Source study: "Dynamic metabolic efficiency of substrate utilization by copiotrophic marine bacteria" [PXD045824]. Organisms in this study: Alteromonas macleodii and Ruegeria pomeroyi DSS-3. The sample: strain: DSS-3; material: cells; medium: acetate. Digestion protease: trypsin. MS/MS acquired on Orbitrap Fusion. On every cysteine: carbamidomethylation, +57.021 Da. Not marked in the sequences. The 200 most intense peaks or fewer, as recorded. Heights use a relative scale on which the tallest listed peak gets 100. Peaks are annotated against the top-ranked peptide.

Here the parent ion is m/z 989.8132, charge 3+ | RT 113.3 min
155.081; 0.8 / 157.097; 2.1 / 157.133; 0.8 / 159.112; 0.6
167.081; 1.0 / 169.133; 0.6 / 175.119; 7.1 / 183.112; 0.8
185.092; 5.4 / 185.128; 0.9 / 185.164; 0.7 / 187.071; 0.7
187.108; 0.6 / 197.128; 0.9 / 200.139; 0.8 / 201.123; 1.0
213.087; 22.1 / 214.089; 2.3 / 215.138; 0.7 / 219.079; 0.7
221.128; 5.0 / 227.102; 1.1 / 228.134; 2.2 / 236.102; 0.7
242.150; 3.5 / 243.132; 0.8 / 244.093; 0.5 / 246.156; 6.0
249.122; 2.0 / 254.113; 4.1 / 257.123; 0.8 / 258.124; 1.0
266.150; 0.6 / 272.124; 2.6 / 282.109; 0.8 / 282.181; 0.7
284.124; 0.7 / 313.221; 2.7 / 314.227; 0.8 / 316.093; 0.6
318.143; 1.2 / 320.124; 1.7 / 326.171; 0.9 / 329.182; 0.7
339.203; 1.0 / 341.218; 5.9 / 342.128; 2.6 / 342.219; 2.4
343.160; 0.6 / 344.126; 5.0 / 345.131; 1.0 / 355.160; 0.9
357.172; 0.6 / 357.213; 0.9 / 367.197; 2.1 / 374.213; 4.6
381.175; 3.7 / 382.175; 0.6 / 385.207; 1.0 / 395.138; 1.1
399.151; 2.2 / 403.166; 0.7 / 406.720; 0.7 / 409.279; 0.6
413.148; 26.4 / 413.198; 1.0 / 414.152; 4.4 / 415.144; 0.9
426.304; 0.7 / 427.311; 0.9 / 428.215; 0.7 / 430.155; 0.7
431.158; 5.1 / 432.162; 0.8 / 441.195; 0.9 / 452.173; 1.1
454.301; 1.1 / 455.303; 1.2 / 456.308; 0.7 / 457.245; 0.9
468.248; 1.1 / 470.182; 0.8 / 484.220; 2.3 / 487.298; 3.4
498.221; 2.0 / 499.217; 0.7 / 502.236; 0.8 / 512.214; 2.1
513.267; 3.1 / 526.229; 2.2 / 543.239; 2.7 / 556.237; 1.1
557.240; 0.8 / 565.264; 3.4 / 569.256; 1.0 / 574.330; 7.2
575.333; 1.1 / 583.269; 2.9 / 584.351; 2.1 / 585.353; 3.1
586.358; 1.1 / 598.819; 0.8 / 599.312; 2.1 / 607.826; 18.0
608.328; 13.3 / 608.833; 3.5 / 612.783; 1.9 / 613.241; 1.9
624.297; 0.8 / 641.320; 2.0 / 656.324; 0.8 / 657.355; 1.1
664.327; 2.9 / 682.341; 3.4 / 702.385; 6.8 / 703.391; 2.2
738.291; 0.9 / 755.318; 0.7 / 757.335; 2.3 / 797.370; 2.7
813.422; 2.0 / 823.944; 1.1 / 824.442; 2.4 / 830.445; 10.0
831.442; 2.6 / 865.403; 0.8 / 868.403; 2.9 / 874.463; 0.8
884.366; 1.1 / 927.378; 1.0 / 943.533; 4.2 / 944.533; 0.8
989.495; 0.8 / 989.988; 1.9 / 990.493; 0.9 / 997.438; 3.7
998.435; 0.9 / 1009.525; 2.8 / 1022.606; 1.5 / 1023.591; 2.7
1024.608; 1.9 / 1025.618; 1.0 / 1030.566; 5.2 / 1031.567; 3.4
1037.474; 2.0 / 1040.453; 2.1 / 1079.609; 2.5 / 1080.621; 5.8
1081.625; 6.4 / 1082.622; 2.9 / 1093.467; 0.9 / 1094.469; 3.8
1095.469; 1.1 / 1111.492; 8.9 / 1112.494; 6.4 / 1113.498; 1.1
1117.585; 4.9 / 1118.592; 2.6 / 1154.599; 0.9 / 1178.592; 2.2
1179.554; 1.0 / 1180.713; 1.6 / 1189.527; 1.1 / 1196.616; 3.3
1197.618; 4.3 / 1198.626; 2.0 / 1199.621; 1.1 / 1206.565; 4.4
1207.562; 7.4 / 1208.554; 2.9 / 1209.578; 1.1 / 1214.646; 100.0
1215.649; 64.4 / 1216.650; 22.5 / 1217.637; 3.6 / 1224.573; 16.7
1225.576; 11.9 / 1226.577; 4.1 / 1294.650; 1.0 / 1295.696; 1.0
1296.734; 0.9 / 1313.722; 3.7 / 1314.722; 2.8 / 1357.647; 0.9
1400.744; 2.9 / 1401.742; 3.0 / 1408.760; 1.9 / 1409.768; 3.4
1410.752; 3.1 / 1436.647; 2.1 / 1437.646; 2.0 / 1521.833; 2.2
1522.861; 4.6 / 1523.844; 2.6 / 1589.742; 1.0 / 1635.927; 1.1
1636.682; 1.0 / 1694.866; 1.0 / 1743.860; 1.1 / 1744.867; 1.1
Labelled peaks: y_11 1214.646, y_11+i 1215.649, y_11+2i 1216.650, int PD 213.087, y_11^2 607.826, b_12 1224.573, y_11^2+i 608.328, b_12+i 1225.576, y_7 830.445, b_11 1111.492, b_12-NH3 1207.562, y_5 574.330, y_1 175.119, y_6 702.385, b_11+i 1112.494, y_2 246.156, int PS 185.092, y_9 1030.566, int PDMS 431.158, int PDM 344.126, y_10 1117.585, y_3 374.213, b_12-H2O 1206.565, y_11-NH3 1197.618, y_8 943.533, b_12+2i 1226.577, int PSS-H2O 254.113, b_11-NH3 1094.469, y_12 1313.722, b_10 997.438, b_3 242.150, y_11^2+2i 608.833, b_6-H2O 565.264, b_7 682.341, y_9+i 1031.567, y_4 487.298, y_11-H2O 1196.616, int PSSLQ 513.267, y_13+i 1401.742, b_9 868.403, b_7-H2O 664.327, y_13 1400.744, b_6 583.269, y_12+i 1314.722, b_8 797.370, y_10+i 1118.592, int PED 342.128, y_7+i 831.442, int PSS 272.124, int PD+i 214.089, int GPED 399.151, y_6+i 703.391, int NL 228.134, int PS-CO 157.097, y_11-NH3^2 599.312, b_14 1436.647, int PSSLQQ 641.320, y_11-NH3+i 1198.626, b_14+i 1437.646, y_7-NH3 813.422, b_11-NH3+i 1095.469, y_11-NH3+2i 1199.621, y_5+i 575.333, y_16+i 1744.867, int PE 227.102, b_11+2i 1113.498, y_16 1743.860, y_12^2 657.355, b_5 468.248, int PSSL 385.207, y_12-H2O 1295.696, int SL 201.123, int PS-H2O 167.081, b_4 339.203, int PDM+i 345.131, b_16-H2O 1636.682, b_11-H2O 1093.467, b_2 185.128, int VP 197.128, int PEDV 441.195, int AGPE 355.160, int LPD 326.171, b_10+i 998.435, int NL-CO 200.139, a_2 157.133, y_11-H2O^2 598.819, y_8+i 944.533, int QQ 257.123, int SL-H2O 183.112, int PDMS+i 432.162, int GP 155.081, int DAEN 430.155, int DA 187.071, int SLQ 329.182, int MS 219.079, int GPE 284.124, int AENL 428.215, y_7-H2O^2 406.720, int VP-CO 169.133, int SV-CO 159.112, int SV 187.108, int EN 244.093
Leading candidate: LAGPEDVDAENLPDMSVPSSLQQSLQAR
P(correct): 99%
Alternative assignments: -
Formula: C124H203N35O47S
Theoretical neutral mass: 2966.4291 Da
Backbone bonds with an ion: 25 of 27
Source protein: Adenylate/guanylate cyclase (SPOA0207, Q5LL22)
Organism: Ruegeria pomeroyi
Precursor neutral mass: 2966.418 Da